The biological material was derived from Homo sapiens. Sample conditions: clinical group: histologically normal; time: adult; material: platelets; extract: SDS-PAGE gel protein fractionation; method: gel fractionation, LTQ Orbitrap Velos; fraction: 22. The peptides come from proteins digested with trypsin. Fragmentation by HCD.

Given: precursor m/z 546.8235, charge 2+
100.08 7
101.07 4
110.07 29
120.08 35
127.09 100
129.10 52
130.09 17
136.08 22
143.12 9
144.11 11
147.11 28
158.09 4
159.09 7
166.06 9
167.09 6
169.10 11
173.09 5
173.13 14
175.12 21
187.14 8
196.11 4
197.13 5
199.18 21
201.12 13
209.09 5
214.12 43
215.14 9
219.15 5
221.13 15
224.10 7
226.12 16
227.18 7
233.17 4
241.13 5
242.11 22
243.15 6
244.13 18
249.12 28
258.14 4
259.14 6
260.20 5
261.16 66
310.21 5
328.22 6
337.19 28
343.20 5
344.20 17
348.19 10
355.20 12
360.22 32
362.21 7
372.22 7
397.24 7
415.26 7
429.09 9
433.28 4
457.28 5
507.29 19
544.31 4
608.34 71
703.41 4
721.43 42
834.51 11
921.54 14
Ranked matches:
1) [+43.0058]-KSLITFVNK (0.99)
Modifications: carbamylation on the N-terminus; Formula: C50H85N13O14; Calculated monoisotopic mass: 1091.6339 Da; Error: -1.3 ppm; Intensity explained: 67%; From protein: Beta-parvin (PARVB, Q9HBI1); Position in protein: 258-266; Organism: Homo sapiens; Neutral mass: 1091.632 Da; Order taken from the database: none
Peak labels:
mz,ion
608.34,y5
261.16,y2
129.10,y1-H2O
214.12,int VN
721.43,y6
120.08,immonium F
360.22,y3
249.12,int TF
147.11,y1
242.11,b2-NH3
199.18,int LI-CO
507.29,y4
244.13,y2-NH3
344.20,int ITF-H2O
130.09,y1-NH3
221.13,int TF-CO
173.13,int SL-CO
921.54,y8
201.12,int SL
355.20,b3-NH3
834.51,y7
144.11,a1
348.19,int TFV
215.14,int IT
187.14,int IT-CO
372.22,b3
362.21,int ITF
227.18,int LI
415.26,int SLIT
328.22,int LIT
259.14,b2
243.15,y2-H2O
343.20,y3-NH3
241.13,b2-H2O
197.13,int IT-H2O
310.21,int LIT-H2O
703.41,y6-H2O